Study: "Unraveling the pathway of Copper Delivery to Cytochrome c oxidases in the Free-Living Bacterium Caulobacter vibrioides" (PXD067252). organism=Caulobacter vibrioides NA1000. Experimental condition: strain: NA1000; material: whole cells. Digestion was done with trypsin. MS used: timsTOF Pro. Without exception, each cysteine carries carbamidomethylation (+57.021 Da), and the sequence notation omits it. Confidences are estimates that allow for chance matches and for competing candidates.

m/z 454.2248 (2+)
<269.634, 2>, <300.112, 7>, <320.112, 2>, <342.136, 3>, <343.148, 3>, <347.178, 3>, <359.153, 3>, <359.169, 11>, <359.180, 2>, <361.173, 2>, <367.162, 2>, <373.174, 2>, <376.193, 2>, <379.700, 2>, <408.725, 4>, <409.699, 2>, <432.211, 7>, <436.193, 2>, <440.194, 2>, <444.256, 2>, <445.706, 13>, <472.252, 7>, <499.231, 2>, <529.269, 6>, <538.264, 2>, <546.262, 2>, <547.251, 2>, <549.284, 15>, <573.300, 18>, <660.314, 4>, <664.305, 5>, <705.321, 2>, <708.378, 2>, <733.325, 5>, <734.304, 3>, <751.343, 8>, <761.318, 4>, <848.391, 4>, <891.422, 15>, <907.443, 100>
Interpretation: RSDLTCR 99%
Modified residues: only the fixed ones
Elemental formula: C34H62N14O13S
Calculated mass: 906.4341 Da
Bond coverage: 6 of 6
Species: Caulobacter vibrioides
Measured neutral mass: 906.435 Da
Stretches of unproven order: none
Fragment ions:
- prec, 907.443
- b5, 573.300
- y4, 549.284
- prec-NH3++, 445.706
- b3, 359.169
- y6, 751.343
- b4, 472.252
- y5, 664.305
- b6, 733.325
- b3-NH3, 342.136
- y6-NH3, 734.304
- b6++, 367.162
- a4, 444.256
- y3, 436.193